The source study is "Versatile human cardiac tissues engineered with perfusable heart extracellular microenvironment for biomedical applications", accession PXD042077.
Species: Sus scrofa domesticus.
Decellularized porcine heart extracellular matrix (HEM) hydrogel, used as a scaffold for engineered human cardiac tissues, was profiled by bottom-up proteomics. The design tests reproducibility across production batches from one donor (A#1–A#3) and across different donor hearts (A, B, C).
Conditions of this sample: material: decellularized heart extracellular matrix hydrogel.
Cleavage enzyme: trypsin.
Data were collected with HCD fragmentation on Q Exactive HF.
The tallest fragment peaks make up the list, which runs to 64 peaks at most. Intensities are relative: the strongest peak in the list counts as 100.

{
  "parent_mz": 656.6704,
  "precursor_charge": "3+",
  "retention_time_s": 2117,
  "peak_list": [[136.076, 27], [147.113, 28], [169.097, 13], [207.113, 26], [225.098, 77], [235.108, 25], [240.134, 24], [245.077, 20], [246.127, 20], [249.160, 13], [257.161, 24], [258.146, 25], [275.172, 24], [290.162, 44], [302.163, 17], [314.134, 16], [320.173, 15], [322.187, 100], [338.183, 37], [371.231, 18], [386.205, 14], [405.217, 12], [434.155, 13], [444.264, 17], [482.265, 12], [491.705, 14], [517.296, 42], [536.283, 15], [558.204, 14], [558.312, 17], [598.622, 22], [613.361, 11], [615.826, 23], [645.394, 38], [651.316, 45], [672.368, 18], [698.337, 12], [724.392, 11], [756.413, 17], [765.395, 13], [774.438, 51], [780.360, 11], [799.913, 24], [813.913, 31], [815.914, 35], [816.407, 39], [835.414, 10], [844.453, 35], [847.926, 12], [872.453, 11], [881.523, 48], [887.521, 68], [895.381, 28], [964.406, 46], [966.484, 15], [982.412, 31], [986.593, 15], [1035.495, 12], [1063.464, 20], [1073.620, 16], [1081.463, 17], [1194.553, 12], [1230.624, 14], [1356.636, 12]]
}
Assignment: HSLPTDEDSVLEKLEQK 99%
Modified residues: none | Calculated monoisotopic mass: 1966.9848 Da | Precursor error: +2.3 ppm | Bonds covered: 13 of 16 | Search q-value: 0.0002 | Observed mass: 1966.989 Da
Peak assignments:
* 147.11 = y1
* 225.10 = b2
* 245.08 = DE internal
* 257.16 = y2-H2O
* 258.15 = y2-NH3
* 275.17 = y2
* 314.13 = PTD internal
* 320.17 = b3-H2O
* 338.18 = b3
* 371.23 = LEK internal
* 386.21 = y3-H2O
* 444.26 = y7(2+)
* 491.71 = b9(2+)
* 517.30 = y4
* 536.28 = b5
* 558.20 = PTDED internal
* 645.39 = y5
* 651.32 = b6
* 774.44 = y6
* 780.36 = b7
* 815.91 = y14(2+)
* 872.45 = y15(2+)
* 887.52 = y7
* 895.38 = b8
* 964.41 = b9-H2O
* 982.41 = b9
* 986.59 = y8
* 1063.46 = b10-H2O
* 1073.62 = y9
* 1194.55 = b11